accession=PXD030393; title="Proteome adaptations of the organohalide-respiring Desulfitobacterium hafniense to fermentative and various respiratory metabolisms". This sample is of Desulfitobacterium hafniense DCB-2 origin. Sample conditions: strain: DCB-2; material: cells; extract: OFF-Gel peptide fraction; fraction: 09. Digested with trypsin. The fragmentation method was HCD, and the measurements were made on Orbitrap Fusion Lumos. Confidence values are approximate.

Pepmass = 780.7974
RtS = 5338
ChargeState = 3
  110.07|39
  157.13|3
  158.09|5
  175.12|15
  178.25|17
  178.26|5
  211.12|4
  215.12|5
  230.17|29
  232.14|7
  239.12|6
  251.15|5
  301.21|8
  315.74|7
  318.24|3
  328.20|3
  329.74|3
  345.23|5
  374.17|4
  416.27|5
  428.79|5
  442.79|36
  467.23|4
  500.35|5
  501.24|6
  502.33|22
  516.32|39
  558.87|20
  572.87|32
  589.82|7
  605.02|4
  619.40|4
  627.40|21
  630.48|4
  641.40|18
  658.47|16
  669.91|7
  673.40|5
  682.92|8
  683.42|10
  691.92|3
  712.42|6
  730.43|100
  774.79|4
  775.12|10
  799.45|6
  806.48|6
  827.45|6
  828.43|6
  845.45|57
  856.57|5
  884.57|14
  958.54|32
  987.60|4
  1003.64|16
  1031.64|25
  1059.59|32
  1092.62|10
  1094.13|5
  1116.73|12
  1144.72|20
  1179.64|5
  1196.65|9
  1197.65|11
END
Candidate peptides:
1) [TMT6plex]-AK[TMT6plex]PEFLHTLN[Deamidated]GSGLAIGR [near certain, 99%]
Modified residues: a TMT 6/10/11-plex tag on the N-terminus, a TMT 6/10/11-plex tag on K2 and deamidation on N10
Elemental formula: C100[13C]8H176N26[15N]2O29
Theoretical neutral mass: 2339.3367 Da
Matched intensity: 81%
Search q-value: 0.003
Organism: Desulfitobacterium hafniense
Precursor neutral mass: 2339.370 Da
Peak annotations: imm(H) at 110.07, y(1)-NH3 at 158.09, y(1) at 175.12, int HT-CO at 211.12, y(2)-NH3 at 215.12, whole tag at 230.17, y(2) at 232.14, int HT at 239.12, int LH at 251.15, b(1) at 301.21, y(3)-NH3 at 328.20, b(2)^2 at 329.74, y(3) at 345.23, int PEF at 374.17, y(4) at 416.27, b(4)^2 at 442.79, int HTLN[Deamidated] at 467.23, b(5)^2 at 516.32, b(6)^2 at 572.87, y(12)-H2O^2 at 589.82, a(2) at 630.48, b(7)^2 at 641.40, b(2) at 658.47, y(7) at 673.40, b(8)-H2O^2 at 682.92, b(8)-H2O^2 M+1 at 683.42, b(8)^2 at 691.92, y(8)-H2O at 712.42, y(8) at 730.43, precursor-H2O^3 at 774.79, precursor-NH3^3 at 775.12, y(9)-H2O at 827.45, y(9)-NH3 at 828.43, y(9) at 845.45, a(4) at 856.57, b(4) at 884.57, y(10) at 958.54, a(5) at 1003.64, b(5) at 1031.64, y(11) at 1059.59, a(6) at 1116.73, b(6) at 1144.72, y(12) at 1196.65, y(12) M+1 at 1197.65